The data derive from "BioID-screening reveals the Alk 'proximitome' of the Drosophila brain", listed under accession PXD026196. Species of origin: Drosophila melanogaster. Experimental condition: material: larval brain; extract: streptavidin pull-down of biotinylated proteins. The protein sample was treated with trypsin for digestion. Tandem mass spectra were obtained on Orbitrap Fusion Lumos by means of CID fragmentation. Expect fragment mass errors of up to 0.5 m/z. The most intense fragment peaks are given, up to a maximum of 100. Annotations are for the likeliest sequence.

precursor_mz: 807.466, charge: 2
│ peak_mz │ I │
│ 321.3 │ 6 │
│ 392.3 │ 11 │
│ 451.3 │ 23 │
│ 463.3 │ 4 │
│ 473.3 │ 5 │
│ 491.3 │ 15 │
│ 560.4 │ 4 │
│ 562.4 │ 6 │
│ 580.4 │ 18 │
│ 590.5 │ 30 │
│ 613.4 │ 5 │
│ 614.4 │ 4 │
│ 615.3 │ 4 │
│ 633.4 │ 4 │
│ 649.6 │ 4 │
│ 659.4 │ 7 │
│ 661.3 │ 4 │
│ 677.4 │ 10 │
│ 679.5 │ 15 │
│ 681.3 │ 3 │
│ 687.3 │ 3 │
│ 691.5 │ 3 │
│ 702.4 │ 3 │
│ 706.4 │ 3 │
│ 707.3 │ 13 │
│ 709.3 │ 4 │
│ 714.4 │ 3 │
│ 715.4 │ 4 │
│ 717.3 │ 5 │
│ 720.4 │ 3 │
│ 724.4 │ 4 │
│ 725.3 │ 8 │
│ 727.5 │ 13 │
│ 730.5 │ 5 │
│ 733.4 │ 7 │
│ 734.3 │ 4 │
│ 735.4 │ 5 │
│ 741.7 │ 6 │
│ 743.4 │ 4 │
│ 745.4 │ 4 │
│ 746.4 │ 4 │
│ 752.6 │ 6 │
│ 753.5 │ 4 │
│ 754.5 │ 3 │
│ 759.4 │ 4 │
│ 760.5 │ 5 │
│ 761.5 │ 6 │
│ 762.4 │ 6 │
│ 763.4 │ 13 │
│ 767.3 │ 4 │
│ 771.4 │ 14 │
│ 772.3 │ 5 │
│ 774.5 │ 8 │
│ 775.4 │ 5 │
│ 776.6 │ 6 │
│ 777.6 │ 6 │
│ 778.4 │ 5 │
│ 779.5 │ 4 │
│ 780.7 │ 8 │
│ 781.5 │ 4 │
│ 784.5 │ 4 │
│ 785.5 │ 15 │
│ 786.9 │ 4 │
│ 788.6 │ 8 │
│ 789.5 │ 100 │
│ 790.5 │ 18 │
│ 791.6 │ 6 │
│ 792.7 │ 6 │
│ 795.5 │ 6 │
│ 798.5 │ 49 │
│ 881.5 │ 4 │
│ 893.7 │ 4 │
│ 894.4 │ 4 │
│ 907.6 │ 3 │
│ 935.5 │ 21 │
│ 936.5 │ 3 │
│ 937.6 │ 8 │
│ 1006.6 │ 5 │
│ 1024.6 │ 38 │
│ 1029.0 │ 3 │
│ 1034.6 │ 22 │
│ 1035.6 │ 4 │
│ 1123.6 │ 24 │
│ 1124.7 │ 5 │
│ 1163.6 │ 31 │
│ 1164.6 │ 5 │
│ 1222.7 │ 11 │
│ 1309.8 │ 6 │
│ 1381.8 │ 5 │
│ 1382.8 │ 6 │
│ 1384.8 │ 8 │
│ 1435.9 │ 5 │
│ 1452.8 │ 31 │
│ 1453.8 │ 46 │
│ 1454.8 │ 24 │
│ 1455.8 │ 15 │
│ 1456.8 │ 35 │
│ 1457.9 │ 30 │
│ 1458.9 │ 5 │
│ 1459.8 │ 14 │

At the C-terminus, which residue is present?
Lysine (K).

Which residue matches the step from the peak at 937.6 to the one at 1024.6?
A difference of 87.0 is observed; it matches serine (S), residue mass 87.0.

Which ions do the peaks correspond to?
392.3: b1 | 451.3: y1 | 463.3: a2 | 473.3: b2-H2O | 491.3: b2 | 580.4: y2 | 590.5: b3 | 659.4: b4-H2O | 677.4: b4 | 679.5: y3 | 798.5: p-H2O(2+) | 935.5: b6 | 936.5: b6 M+1 | 937.6: y5 | 1024.6: y6 | 1034.6: b7 | 1035.6: b7 M+1 | 1123.6: y7 | 1124.7: y7 M+1 | 1163.6: b8 | 1164.6: b8 M+1 | 1222.7: y8

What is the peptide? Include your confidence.
[TMTpro]-SVVSEEVEK[TMTpro] - near certain

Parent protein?
Ribosomal L1 domain-containing protein CG13096 (CG13096, Q9VLK2), residues 283 to 291.